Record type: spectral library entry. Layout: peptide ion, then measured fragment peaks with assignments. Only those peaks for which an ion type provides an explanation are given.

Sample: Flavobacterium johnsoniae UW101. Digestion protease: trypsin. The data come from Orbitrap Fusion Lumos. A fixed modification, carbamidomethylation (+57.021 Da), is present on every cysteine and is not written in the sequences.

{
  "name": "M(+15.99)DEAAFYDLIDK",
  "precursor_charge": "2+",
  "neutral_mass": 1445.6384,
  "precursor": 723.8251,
  "msms": [[129.1016, 27, "y1-H2O"], [136.0752, 38, "Y immonium"], [147.1125, 42, "y1"], [199.0712, 49, "b2-CH4SO"], [262.1387, 61, "y2"], [263.0687, 100, "b2"], [328.1127, 46, "b3-CH4SO"], [392.1109, 84, "b3"], [463.1506, 33, "b4"], [488.3077, 45, "y4"], [766.3976, 73, "y6"], [913.4617, 51, "y7"], [984.5004, 63, "y8"], [1055.5382, 66, "y9"]]
}
Estimated confidence: almost certain, 99%

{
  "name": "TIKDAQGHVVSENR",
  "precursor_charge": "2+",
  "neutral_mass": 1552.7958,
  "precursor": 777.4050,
  "msms": [[175.1188, 9, "y1"], [187.1439, 46, "a2"], [215.1382, 7, "b2"], [244.1296, 8, "KD internal"], [272.1361, 7, "y2-NH3"], [289.1617, 34, "y2"], [443.2252, 6, "KDAQ internal"], [458.2608, 21, "b4"], [488.2073, 6, "y4-NH3"], [505.2364, 42, "y4"], [529.2967, 13, "b5"], [548.7792, 18, "y10^2+"], [604.3046, 44, "y5"], [606.2924, 16, "y11^2+"], [661.3355, 7, "y12-H2O^2+"], [661.8241, 11, "y12-NH3^2+"], [670.3386, 84, "y12^2+"], [703.3734, 38, "y6"], [726.8848, 10, "y13^2+"], [768.3979, 16, "precursor-H2O^2+"], [840.4322, 33, "y7"], [851.4382, 13, "b8"], [897.4529, 92, "y8"], [922.5098, 9, "a9"], [950.5035, 17, "b9"], [1008.4868, 10, "y9-NH3"], [1025.5103, 39, "y9"], [1049.5712, 15, "b10"], [1096.5475, 59, "y10"], [1211.5747, 100, "y11"], [1265.6477, 7, "b12"], [1339.6691, 42, "y12"]]
}
Estimated confidence: almost certain, 99%

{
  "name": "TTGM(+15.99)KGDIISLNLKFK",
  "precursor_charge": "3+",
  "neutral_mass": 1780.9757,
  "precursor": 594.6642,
  "msms": [[147.1118, 7, "y1"], [173.1276, 15, "IS-CO internal"], [175.1068, 19, "a2"], [185.0914, 4, "b2-H2O"], [200.1382, 6, "LN-CO internal"], [201.1225, 6, "IS internal"], [203.1017, 18, "b2"], [228.1335, 8, "LN internal"], [242.1855, 7, "LK internal"], [286.1384, 3, "GDI internal"], [294.1799, 16, "y2"], [315.1652, 18, "SLN internal"], [341.2151, 4, "LNL internal"], [381.7461, 4, "y6^2+"], [422.2750, 16, "y3"], [425.2619, 10, "y7^2+"], [428.2490, 13, "ISLN internal"], [481.8025, 3, "y8^2+"], [503.2963, 5, "NLKF internal"], [535.3576, 13, "y4"], [632.3762, 8, "y5-NH3"], [643.3032, 9, "b7-CH4SO"], [649.4010, 33, "y5"], [688.4184, 7, "y12^2+"], [707.3007, 33, "b7"], [756.3862, 21, "b8-CH4SO"], [758.4482, 6, "y14-CH4SO^2+"], [758.9464, 9, "y14-CH4SO^2+ isotope"], [762.4844, 22, "y6"], [790.4465, 7, "y14^2+"], [790.9448, 9, "y14^2+ isotope"], [792.3899, 12, "a8"], [802.3742, 8, "b8-H2O"], [820.3837, 65, "b8"], [832.4954, 5, "y7-NH3"], [849.5156, 100, "y7"], [869.4648, 4, "b9-CH4SO"], [933.4708, 9, "b9"], [962.5980, 20, "y8"], [1247.7358, 9, "y11"]]
}
Estimated confidence: almost certain, 99%